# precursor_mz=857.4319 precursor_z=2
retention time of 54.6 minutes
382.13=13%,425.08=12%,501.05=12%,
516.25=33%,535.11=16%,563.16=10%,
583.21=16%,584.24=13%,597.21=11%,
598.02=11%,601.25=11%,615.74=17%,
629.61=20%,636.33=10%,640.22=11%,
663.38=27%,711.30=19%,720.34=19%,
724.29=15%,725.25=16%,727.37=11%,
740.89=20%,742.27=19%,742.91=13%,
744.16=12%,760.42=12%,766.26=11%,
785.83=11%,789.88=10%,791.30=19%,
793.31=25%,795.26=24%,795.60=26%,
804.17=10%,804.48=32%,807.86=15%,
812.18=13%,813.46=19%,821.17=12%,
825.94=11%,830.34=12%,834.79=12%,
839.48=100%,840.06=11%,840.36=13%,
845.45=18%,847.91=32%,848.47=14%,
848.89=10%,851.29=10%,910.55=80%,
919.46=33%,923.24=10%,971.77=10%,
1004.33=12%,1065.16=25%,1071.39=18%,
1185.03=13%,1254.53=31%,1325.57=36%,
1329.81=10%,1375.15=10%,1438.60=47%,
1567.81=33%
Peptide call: ALEIRPDDSQEAIEK (almost certain)
Modifications: none
Calculated mass: 1712.8581 Da
Error: -5.2 ppm
Intensity explained: 30%
Backbone bonds with an ion: 7 of 14
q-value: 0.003
Neutral mass: 1712.849 Da
Order not fixed by the main ion series: A1-R5, P6-D7, S9-E11
Peak assignments: b8 910.55 | b13 1438.60 | b12 1325.57 | b14 1567.81 | y8 919.46 | y7 804.48 | b11 1254.53 | b6-NH3 663.38 | b7 795.60 | b5 583.21 | precursor-H2O++ 848.47

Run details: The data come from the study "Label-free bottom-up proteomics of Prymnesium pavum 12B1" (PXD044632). Species: Prymnesium parvum. Conditions of this sample: strain: 12B1; material: lyophilized cell pellet; extract: tryptic peptides (urea/SDS lysate). The proteins underwent trypsin digestion. Acquisition details: instrument Orbitrap Fusion, fragmentation CID. Expect fragment mass errors of up to 0.5 m/z.